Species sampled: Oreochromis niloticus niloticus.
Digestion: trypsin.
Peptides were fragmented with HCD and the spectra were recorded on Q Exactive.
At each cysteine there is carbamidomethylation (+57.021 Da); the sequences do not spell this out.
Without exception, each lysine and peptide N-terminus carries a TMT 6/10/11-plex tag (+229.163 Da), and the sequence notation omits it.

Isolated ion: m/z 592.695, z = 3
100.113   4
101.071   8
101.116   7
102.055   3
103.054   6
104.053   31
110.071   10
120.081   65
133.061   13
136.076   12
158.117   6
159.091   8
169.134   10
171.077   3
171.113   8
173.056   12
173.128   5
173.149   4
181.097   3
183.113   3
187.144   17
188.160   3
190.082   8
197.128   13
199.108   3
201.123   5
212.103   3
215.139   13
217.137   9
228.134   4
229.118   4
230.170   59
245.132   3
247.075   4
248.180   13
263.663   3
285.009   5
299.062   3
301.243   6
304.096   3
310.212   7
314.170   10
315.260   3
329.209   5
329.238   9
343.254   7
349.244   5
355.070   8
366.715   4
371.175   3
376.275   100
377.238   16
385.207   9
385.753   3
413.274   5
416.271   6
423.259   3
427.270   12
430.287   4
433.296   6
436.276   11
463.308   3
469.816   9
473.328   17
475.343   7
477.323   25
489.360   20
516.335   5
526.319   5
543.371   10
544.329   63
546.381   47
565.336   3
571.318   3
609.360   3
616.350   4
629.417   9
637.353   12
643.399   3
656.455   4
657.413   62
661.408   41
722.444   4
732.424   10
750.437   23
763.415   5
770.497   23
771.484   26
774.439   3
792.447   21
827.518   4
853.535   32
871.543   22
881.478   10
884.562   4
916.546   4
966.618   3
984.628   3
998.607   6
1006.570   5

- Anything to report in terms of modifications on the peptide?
  None to report.

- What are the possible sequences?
  VSQLLTLMDGLK, probability 0.99

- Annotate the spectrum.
  376.28: y1 | 489.36: y2 | 546.38: y3 | 661.41: y4 | 792.45: y5 | 1006.57: y7 | 329.24: b1 | 416.27: b2 | 544.33: b3 | 657.41: b4 | 770.50: b5 | 871.54: b6 | 984.63: b7 | 643.40: y4-18 | 774.44: y5-18 | 526.32: b3-18 | 853.54: b6-18 | 966.62: b7-18 | 301.24: a1 | 516.34: a3 | 629.42: a4 | 171.11: internal GL | 173.06: internal DG | 187.14: internal LT-28 | 197.13: internal LT-18 | 215.14: internal LT | 217.14: internal LM-28 | 245.13: internal LM | 247.08: internal MD | 304.10: internal MDG | 101.07: imm Q | 104.05: imm M | 230.17: whole tag

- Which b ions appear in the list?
  b1, b2, b3, b4, b5, b6 and b7.

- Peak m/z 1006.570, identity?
  The ion observed at m/z 1006.570 is y7. It represents the last 7 residues (TLMDGLK), charge 1+.